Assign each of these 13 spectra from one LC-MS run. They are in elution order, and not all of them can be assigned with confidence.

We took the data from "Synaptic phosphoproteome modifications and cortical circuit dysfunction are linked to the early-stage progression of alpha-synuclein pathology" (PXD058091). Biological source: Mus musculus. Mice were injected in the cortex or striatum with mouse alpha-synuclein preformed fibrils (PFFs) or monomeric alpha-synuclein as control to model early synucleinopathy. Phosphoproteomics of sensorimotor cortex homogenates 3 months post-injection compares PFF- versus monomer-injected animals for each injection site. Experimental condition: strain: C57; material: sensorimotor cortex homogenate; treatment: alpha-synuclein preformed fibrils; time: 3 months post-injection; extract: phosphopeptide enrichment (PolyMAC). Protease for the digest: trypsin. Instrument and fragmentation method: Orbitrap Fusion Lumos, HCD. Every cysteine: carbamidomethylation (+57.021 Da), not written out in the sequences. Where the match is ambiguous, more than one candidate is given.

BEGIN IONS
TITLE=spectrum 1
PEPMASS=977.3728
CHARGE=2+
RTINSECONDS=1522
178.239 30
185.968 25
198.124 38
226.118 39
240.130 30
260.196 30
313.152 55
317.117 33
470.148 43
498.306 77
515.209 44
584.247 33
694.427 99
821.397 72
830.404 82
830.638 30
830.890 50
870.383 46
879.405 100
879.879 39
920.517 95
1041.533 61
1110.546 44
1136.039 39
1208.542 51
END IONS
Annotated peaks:
y(6) 694.427
y(8) 920.517
y(4) 498.306
b(5)-98 515.209
y(2) 260.196
Peptide candidates: {"S(+79.97)DDSKS(+79.97)SS(+79.97)PEPVTHLK": 0.25, "S(+79.97)DDSKSS(+79.97)S(+79.97)PEPVTHLK": 0.15, "S(+79.97)DDS(+79.97)KSSS(+79.97)PEPVTHLK": 0.15, "SDDS(+79.97)KS(+79.97)SS(+79.97)PEPVTHLK": 0.05, "anything else": 0.40}
The doubt is over which residue is modified.

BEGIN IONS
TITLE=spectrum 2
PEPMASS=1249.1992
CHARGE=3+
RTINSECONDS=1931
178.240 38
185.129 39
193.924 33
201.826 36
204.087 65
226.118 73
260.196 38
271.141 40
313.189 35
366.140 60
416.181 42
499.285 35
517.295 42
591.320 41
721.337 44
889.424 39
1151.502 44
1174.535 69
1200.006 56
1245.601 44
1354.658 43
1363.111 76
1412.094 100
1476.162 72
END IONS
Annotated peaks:
y(26)-17^2+ 1412.094
y(10) 1174.535
y(11) 1245.601
y(4) 517.295
internal-AAGA 271.141
y(7) 889.424
b(2) 185.129
y(2) 260.196
y(4)-18 499.285
b(4) 313.189
Peptide candidates: {"LAAGAES(+79.97)PQPASGNS(+79.97)PSEDDRSKSAPTSPCDQELK isolated at M+1": 0.15, "LAAGAES(+79.97)PQPASGNSPSEDDRSKS(+79.97)APTSPCDQELK isolated at M+1": 0.05, "LAAGAES(+79.97)PQPASGNSPS(+79.97)EDDRSKSAPTSPCDQELK isolated at M+1": 0.05, "anything else": 0.75}
The doubt is over which residue is modified.

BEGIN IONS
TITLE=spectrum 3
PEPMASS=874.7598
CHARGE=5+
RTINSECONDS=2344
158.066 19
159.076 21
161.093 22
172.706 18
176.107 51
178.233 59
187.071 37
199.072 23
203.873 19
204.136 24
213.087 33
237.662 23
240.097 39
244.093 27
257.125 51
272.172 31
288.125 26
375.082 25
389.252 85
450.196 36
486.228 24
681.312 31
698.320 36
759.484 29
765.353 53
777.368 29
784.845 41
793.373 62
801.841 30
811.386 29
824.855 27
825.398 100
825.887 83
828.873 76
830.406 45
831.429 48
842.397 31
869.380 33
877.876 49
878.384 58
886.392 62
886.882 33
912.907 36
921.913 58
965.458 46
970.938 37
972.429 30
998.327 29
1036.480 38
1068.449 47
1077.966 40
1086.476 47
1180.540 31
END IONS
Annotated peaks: -
Peptide candidates: unidentified

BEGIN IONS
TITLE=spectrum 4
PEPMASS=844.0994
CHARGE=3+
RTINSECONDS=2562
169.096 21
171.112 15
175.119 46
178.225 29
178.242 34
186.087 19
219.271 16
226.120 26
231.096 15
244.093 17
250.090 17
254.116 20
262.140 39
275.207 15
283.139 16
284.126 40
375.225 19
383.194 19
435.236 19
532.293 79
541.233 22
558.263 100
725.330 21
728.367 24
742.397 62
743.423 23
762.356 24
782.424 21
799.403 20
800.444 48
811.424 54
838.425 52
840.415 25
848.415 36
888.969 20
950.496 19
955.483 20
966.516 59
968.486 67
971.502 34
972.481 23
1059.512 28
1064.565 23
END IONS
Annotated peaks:
y(4) 532.293
b(9) 966.516
b(8) 838.425
b(7) 725.330
y(3) 435.236
y(2) 275.207
Peptide candidates: {"MERPGPGIKPGEVVATS(+79.97)PLPCKK isolated at M+2": 0.60, "MERPGPGIKPGEVVAT(+79.97)SPLPCKK isolated at M+2": 0.30, "anything else": 0.10}
The doubt is over which residue is modified.

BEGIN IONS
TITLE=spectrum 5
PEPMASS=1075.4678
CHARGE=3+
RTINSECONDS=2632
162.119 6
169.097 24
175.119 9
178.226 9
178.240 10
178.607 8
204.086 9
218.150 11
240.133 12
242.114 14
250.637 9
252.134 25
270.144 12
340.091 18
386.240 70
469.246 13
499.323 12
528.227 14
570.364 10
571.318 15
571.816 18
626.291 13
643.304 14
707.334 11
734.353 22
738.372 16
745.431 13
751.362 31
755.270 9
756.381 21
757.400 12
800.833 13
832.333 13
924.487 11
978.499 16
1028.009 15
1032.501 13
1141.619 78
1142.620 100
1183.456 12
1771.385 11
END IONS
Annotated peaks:
y(12) iso1 1142.620
y(12) 1141.619
y(4) 386.240
internal-ATP-18 252.134
b(3) 340.091
y(12)^2+ iso1 571.816
y(20)^2+ 978.499
y(12)^2+ 571.318
internal-PATEE 528.227
b(3)-98 242.114
internal-ATP 270.144
internal-PAA 240.133
y(5) 499.323
y(2) 218.150
y(6) 570.364
Peptide candidates: {"S(+79.97)ATPAT(+79.97)DGRAT(+79.97)PATEESTVPATQSSALPAAK": 0.20, "SAT(+79.97)PAT(+79.97)DGRAT(+79.97)PATEESTVPATQSSALPAAK": 0.15, "anything else": 0.65}
The doubt is over which residue is modified.

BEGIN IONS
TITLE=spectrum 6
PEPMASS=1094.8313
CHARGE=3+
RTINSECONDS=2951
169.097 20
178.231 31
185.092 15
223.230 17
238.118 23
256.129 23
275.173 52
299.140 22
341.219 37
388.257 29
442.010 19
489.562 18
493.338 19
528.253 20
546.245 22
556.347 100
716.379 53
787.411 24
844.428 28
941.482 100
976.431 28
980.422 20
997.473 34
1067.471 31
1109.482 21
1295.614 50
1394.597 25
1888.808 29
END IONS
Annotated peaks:
y(10) 941.482
y(6) 556.347
y(7) 716.379
y(3) 275.173
y(16)-98 1295.614
y(4) 388.257
y(9) 844.428
y(8) 787.411
internal-PSA-18 238.118
internal-PSA 256.129
b(6) 546.245
internal-PA 169.097
internal-SP 185.092
Peptide candidates: {"SAATQSPSVSSSSSGAEPSALGGGGGS(+79.97)PGACPALGAK": 0.90}
Calculated monoisotopic mass: 3281.4507 Da; Precursor error: +6.5 ppm; Peptide ends: one end was not made by the enzyme

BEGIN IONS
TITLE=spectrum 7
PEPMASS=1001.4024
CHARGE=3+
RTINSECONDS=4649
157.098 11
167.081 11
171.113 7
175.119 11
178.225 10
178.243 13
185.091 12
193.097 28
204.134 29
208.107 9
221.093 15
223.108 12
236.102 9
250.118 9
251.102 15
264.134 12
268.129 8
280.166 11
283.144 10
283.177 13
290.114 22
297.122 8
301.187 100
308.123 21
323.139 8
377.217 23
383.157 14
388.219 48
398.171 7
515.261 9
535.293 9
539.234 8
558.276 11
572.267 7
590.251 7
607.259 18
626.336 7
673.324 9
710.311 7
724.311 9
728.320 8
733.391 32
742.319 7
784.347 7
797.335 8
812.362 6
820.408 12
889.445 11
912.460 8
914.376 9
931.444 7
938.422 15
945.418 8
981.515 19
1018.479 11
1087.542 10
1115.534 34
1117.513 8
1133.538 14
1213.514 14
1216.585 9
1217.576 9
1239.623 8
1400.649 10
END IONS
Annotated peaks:
y(3) 301.187
y(4) 388.219
y(11)-98 1115.534
y(7) 733.391
y(2) 204.134
a(2) 193.097
b(3)-18 290.114
b(3) 308.123
y(11)^2+ 607.259
b(2) 221.093
internal-YS 251.102
y(11) 1213.514
y(3)-18 283.177
y(8) 820.408
internal-YS-28 223.108
internal-SP 185.091
internal-SP-28 157.098
y(10)-98 1018.479
internal-SP-18 167.081
y(11)-98^2+ 558.276
y(5) 535.293
y(12)-98 1216.585
internal-SYF 398.171
y(15)-98^2+ 784.347
y(9)-18 931.444
Peptide candidates: {"GYSYFTGS(+79.97)SPPLS(+79.97)PSTPS(+79.97)ESPTFSPGK": 0.35, "GYSYFT(+79.97)GSSPPLS(+79.97)PSTPS(+79.97)ESPTFSPGK": 0.30, "GYSYFTGS(+79.97)S(+79.97)PPLSPSTPS(+79.97)ESPTFSPGK": 0.10, "GYSYFT(+79.97)GSS(+79.97)PPLSPSTPS(+79.97)ESPTFSPGK": 0.10}
The doubt is over which residue is modified.

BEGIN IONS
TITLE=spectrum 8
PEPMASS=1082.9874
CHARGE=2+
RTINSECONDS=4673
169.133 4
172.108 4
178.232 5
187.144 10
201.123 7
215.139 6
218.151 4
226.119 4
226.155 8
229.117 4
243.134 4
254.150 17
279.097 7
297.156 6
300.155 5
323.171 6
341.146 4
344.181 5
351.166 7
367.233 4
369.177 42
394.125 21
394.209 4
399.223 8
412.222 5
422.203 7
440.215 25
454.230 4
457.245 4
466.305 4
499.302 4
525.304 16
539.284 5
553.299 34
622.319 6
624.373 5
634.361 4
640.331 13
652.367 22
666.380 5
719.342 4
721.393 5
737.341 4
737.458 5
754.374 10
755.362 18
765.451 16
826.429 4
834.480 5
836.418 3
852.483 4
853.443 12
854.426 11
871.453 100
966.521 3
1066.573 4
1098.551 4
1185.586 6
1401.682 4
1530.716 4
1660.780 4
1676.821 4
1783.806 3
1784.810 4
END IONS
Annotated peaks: -
Peptide candidates: unknown

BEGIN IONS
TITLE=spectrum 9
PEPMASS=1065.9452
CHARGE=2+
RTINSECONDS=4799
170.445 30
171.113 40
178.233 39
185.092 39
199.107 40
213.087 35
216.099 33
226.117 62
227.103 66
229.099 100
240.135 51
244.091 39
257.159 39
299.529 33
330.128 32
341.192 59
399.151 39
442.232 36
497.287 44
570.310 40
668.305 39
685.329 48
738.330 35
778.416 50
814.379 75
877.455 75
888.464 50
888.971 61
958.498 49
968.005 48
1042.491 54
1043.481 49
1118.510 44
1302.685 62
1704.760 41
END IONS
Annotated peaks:
y(6) 814.379
b(2) 227.103
y(8) 1042.491
y(5) 685.329
y(4) 570.310
a(2) 199.107
y(5)-17 668.305
Peptide candidates: {"Q(+0.98)PCPSDGDMVIDEDKS(+79.97)KK isolated at M+1": 0.45, "QPCPSDGDMVIDEDKS(+79.97)KK isolated at M+2": 0.15, "anything else": 0.40}
The extra dalton could be deamidation or an isotope peak.

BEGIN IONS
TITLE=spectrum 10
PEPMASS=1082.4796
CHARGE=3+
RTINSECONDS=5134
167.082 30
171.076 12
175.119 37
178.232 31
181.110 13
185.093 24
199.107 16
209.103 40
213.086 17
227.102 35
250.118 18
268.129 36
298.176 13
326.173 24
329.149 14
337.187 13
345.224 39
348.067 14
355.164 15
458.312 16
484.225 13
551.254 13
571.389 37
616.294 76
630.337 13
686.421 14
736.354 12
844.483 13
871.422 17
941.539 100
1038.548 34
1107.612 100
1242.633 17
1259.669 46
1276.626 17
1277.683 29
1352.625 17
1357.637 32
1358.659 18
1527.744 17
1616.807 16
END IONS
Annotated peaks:
y(9) 941.539
y(11)-98 1107.612
y(3) 345.224
y(1) 175.119
y(5) 571.389
internal-VEP 326.173
y(4) 458.312
y(6) 686.421
y(8) 844.483
Peptide candidates: {"DTSSNDINGGVEPTPSTVS(+79.97)TPS(+79.97)PSADLLGLR isolated at M+1": 0.20, "DTSSNDINGGVEPTPSTVST(+79.97)PS(+79.97)PSADLLGLR isolated at M+1": 0.15, "DTSS(+79.97)NDINGGVEPTPSTVSTPS(+79.97)PSADLLGLR isolated at M+1": 0.10, "DTS(+79.97)SNDINGGVEPTPSTVSTPS(+79.97)PSADLLGLR isolated at M+1": 0.10, "anything else": 0.45}
The doubt is over which residue is modified.

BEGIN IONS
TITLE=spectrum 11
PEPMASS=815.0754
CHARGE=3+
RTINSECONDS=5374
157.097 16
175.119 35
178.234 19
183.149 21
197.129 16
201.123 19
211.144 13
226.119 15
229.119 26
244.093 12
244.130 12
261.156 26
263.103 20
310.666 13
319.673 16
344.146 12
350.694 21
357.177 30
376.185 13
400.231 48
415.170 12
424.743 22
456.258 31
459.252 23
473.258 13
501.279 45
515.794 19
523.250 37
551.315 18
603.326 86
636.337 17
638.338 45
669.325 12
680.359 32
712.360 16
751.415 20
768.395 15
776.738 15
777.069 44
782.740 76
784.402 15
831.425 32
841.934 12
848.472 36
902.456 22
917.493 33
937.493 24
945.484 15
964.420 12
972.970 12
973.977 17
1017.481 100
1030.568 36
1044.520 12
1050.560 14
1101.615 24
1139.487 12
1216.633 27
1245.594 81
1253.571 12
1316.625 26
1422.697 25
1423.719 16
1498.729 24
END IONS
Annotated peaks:
y(3) 400.231
y(4) 501.279
y(5) 638.338
y(7) 848.472
y(9)-18 1030.568
y(1) 175.119
y(8)-18 917.493
y(8)-18^2+ 459.252
y(7)^2+ 424.743
y(6) 751.415
y(9)-18^2+ 515.794
y(5)^2+ 319.673
y(12)^2+ 712.360
y(12) 1423.719
y(5)-18^2+ 310.666
internal-DLD 344.146
Peptide candidates: {"KGLEFPMTDLDM(+15.99)LSPIHTPQR isolated at M+1": 0.70, "KGLEFPM(+15.99)TDLDMLSPIHTPQR isolated at M+1": 0.15}
The doubt is over which residue is modified.

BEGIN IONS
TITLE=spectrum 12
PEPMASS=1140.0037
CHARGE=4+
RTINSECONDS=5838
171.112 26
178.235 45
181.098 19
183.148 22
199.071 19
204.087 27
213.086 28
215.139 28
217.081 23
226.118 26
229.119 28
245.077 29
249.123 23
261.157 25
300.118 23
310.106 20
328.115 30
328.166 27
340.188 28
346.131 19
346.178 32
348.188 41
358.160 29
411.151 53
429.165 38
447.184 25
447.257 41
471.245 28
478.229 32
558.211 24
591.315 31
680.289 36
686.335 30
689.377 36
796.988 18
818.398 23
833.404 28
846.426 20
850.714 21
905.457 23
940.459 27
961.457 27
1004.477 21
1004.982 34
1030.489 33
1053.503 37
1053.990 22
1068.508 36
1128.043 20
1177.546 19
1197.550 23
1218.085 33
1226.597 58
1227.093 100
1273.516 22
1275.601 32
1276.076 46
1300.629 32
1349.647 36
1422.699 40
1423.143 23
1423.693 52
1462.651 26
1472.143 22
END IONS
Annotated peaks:
y(22)-98^2+ iso1 1227.093
y(22)-98^2+ 1226.597
y(12) iso1 1423.693
y(4) 447.257
y(3) 348.188
y(12) 1422.699
b(4)-18 429.165
y(6) 689.377
y(9) 1068.508
y(18)-98^2+ iso1 1004.982
internal-FPT 346.178
y(22)^2+ 1275.601
b(3)-18 328.115
internal-IDE 358.160
internal-PIE 340.188
internal-EIID 471.245
internal-FPT-18 328.166
y(25)-17^2+ 1462.651
y(2) 261.157
y(10) 1197.550
y(8) 905.457
b(2) 217.081
y(22)^3+ 850.714
y(18)-98^2+ 1004.477
b(3) 346.131
b(2)-18 199.071
Peptide candidates: {"ESETFSDSS(+79.97)PIEIIDEFPTFVSAKDDS(+79.97)PKEYTDLEVSNK isolated at M+1": 0.50, "ESETFSDSS(+79.97)PIEIIDEFPTFVS(+79.97)AKDDSPKEYTDLEVSNK isolated at M+1": 0.15, "ESETFSDS(+79.97)SPIEIIDEFPTFVSAKDDS(+79.97)PKEYTDLEVSNK isolated at M+1": 0.10, "ESETFS(+79.97)DSSPIEIIDEFPTFVSAKDDS(+79.97)PKEYTDLEVSNK isolated at M+1": 0.05, "anything else": 0.20}
The doubt is over which residue is modified.

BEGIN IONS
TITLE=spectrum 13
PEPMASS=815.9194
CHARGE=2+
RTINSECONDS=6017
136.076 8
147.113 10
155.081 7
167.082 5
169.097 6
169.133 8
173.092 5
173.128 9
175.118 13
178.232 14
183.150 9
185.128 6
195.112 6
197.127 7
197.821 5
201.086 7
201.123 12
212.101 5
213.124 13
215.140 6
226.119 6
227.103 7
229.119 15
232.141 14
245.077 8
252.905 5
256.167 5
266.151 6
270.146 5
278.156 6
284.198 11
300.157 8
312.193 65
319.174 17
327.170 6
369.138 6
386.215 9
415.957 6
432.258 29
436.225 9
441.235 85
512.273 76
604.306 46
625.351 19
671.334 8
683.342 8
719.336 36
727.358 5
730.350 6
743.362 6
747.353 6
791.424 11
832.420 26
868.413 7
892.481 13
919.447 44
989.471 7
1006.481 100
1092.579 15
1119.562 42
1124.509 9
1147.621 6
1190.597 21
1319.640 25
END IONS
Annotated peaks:
y(10) 1006.481
b(4) 441.235
b(5) 512.273
b(3) 312.193
y(6) 604.306
y(9) 919.447
y(11) 1119.562
y(7) 719.336
y(4) 432.258
y(8) 832.420
y(13) 1319.640
y(12) 1190.597
b(6) 625.351
y(3) 319.174
internal-VE 229.119
y(2) 232.141
y(1) 175.118
b(2) 213.124
internal-LS 201.123
a(3) 284.198
internal-LS-28 173.128
internal-AVE 300.157
internal-EA 201.086
a(2) 185.128
b(2)-18 195.112
internal-EA-28 173.092
Peptide candidates: {"(+27.99)-LAVEALSSLDGDLSGR": 0.90}
Calculated monoisotopic mass: 1629.8210 Da; Precursor error: +2.0 ppm